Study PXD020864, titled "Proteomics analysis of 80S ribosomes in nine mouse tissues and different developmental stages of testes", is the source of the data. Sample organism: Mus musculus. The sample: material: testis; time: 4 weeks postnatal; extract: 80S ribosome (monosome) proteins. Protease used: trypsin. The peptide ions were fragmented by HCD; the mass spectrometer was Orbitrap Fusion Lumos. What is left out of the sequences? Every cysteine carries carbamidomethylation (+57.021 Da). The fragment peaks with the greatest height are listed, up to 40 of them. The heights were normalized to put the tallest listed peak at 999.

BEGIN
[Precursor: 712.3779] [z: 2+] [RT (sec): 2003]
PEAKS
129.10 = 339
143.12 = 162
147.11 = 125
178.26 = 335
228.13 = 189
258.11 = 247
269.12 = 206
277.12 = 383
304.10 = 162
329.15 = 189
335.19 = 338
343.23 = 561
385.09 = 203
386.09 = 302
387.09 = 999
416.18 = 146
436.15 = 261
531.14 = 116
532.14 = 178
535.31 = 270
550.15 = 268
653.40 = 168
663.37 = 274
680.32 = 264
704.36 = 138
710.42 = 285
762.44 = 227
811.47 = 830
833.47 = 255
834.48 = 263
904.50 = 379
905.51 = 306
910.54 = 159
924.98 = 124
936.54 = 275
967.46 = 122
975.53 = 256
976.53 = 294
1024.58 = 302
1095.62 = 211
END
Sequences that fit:
1) GAEAANVTGPGGVPVK [99%]
PTMs: none | Calculated mass: 1422.7467 Da | Error: -3.8 ppm | Explained intensity: 33% | Cleavages seen: 9 of 15 | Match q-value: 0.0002 | Taxon: Mus musculus | Measured neutral mass: 1422.741 Da | Order not fixed by the main ion series: G1-E3, P10-V13, P14-V15
Explained peaks:
147.11  y1
343.23  y3
653.40  y7
710.42  y8
811.47  y9
910.54  y10
1024.58  y11
1095.62  y12
258.11  b3
329.15  b4
129.10  y1-18
269.12  int. GPGG
Looks chimeric with: TGQEYKPGNPSAAAVQTVSTK (3+, m/z 712.03): y3 335.19, b4 416.18, y5 535.31, y6 663.37, y7 762.44, y8 833.47